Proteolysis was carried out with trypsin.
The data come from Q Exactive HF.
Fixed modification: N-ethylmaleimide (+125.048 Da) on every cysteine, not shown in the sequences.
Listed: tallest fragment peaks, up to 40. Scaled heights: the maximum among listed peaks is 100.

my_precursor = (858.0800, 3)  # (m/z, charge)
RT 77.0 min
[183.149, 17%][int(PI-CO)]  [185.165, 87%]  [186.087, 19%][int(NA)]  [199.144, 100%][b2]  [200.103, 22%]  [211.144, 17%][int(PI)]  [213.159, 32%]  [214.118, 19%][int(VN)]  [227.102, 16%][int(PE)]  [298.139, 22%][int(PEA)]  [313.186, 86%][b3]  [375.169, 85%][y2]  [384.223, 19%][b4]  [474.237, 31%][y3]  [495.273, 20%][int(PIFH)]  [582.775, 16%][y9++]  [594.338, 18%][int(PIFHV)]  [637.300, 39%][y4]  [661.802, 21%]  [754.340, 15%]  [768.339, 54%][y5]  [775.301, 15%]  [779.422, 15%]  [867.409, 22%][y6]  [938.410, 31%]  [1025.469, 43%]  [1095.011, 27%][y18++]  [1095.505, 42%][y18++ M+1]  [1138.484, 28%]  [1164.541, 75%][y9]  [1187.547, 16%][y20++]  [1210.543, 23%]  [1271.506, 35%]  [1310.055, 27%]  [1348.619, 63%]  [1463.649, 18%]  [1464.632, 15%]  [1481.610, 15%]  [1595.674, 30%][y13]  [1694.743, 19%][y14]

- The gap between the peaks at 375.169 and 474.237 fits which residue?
  The spacing comes out at 99.068. That corresponds to valine (V), residue mass 99.068.

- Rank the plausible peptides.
  VVNAPIFHVNSDDPEAVMYVCK
Confidence in the match: secure

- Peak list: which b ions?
  b2, b3 and b4.

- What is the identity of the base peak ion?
  The m/z 199.144 peak is b2, meaning the first 2 residues (VV), charge 1+.